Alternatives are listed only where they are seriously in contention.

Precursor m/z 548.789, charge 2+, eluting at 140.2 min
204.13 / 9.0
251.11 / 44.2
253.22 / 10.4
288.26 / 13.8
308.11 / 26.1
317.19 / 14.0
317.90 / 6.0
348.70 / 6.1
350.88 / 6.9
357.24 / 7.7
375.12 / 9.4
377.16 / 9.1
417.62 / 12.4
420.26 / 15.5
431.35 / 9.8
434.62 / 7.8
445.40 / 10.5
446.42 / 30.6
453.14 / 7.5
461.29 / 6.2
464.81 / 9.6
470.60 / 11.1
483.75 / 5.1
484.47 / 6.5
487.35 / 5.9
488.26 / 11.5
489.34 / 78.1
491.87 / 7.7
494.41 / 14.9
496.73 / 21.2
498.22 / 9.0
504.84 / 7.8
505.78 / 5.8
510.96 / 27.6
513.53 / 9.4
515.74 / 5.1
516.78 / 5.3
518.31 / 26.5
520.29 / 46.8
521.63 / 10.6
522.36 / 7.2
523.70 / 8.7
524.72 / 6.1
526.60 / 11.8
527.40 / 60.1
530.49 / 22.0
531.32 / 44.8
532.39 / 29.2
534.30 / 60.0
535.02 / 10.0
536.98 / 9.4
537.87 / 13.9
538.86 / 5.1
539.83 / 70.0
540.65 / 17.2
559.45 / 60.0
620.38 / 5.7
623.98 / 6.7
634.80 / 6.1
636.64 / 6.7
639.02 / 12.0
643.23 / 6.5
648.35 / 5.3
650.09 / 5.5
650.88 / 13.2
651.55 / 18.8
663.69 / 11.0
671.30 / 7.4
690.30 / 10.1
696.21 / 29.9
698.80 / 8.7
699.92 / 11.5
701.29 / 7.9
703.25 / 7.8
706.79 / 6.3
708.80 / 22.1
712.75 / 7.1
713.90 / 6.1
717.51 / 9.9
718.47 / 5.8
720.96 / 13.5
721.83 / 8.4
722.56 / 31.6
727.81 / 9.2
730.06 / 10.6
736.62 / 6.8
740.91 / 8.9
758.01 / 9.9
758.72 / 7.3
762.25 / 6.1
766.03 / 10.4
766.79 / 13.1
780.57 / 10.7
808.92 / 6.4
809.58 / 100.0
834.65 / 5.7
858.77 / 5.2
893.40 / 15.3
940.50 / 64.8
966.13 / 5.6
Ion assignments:
y2 +GK	204.13
y4 +EI	446.42
y5 +I	559.45
y6 +Y	722.56
y7 +S	809.58
y8 +M	940.50
b2 +[+43.0058]-IM	288.26
b5 +SYI	651.55
b6 +E	780.57
b3-H2O	357.24
b4-H2O	520.29
prec-H2O 2+	539.83
Candidate peptides:
  [+43.0058]-IMSYIEIGK, 85%
  something unlisted, 15%
Chemical formula: C49H81N11O15S; Matched intensity: 29%; Precursor neutral mass: 1095.563 Da

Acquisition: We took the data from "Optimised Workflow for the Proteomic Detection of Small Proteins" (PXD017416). The sample comes from Bacillus subtilis subsp. subtilis str. 168. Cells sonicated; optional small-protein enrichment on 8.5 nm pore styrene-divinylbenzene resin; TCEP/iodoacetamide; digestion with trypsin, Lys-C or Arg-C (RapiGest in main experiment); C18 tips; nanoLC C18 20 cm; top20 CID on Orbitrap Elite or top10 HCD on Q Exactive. Conditions of this sample: strain: 168 trp+; material: cells; extract: Lys-C digest; method: LTQ Orbitrap Elite, CID. Protease: trypsin. Fragmentation = CID. Fragment masses are of low resolution, good to about 0.5 m/z.